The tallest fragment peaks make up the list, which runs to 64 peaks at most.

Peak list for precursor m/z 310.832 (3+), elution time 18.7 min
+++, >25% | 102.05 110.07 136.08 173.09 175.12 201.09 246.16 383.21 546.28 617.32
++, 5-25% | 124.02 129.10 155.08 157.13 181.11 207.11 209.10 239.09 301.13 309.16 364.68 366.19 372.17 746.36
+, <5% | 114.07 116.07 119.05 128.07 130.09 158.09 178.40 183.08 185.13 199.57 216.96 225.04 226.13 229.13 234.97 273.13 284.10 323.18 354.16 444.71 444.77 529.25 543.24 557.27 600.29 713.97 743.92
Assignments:
- y3+, 383.21
- AE-CO internal, 173.09
- y5+, 617.32
- immonium Y, 136.08
- immonium H, 110.07
- y4+, 546.28
- y2+, 246.16
- y1+, 175.12
- immonium E, 102.05
- AE internal, 201.09
- AYH internal, 372.17
- y3-NH3+, 366.19
- HA internal, 209.10
- a2+, 157.13
- YH internal, 301.13
- y6+, 746.36
- y6-H2O++, 364.68
- y5++, 309.16
- HA-CO internal, 181.11
- y5-NH3+, 600.29
- AE-H2O internal, 183.08
- y1-NH3+, 158.09
- YH-CO internal, 273.13
- y4-NH3+, 529.25
- b2+, 185.13
- y2-NH3+, 229.13
Assignment: LAEAYHAR
ID confidence: 99%
Not ruled out: none
Chemical formula: C41H63N13O12 | Intensity explained: 84% | Source protein: ABC transporter, solute-binding protein (FUT82_11165, A0A0B7GQD9) | Order not shown by the fragments: L1-A2

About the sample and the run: Sample conditions: material: cell pellet. Peptides were generated by digestion with trypsin. The mass spectrometer was Q Exactive.